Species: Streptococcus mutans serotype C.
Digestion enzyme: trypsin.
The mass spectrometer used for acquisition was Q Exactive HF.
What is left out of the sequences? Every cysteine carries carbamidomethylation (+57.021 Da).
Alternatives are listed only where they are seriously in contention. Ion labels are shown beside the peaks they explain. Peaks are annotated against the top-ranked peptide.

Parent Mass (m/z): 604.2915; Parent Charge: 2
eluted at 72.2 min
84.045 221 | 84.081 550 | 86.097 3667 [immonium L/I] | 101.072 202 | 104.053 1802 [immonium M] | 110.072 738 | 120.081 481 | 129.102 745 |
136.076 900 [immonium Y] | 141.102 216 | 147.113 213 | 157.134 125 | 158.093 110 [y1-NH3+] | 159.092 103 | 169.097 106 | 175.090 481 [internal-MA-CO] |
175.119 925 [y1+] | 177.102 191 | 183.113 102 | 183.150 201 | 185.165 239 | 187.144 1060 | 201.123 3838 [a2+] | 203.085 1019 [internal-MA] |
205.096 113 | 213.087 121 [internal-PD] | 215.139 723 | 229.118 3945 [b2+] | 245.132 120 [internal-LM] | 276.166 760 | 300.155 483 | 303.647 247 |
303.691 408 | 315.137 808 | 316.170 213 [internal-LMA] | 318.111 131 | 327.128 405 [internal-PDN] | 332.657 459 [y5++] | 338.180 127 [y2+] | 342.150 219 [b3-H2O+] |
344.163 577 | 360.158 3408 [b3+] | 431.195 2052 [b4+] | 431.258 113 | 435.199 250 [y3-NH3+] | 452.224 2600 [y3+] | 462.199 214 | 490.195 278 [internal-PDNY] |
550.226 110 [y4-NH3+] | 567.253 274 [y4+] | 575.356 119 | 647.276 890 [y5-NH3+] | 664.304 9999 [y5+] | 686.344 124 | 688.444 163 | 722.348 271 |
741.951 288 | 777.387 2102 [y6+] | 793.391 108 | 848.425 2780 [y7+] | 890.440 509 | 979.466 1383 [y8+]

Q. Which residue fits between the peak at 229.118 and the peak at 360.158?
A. They sit 131.040 apart, and that matches methionine (M) (residue mass 131.040).

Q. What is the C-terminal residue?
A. It is arginine (R).

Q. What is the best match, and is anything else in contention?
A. DLMAIPDNYR
P(correct): 0.99

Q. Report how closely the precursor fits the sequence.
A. The error is -1.5 ppm relative to the theoretical m/z of 604.2924.

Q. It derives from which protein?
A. Phosphoserine aminotransferase (serC, Q8DSV3), residues 58 to 67.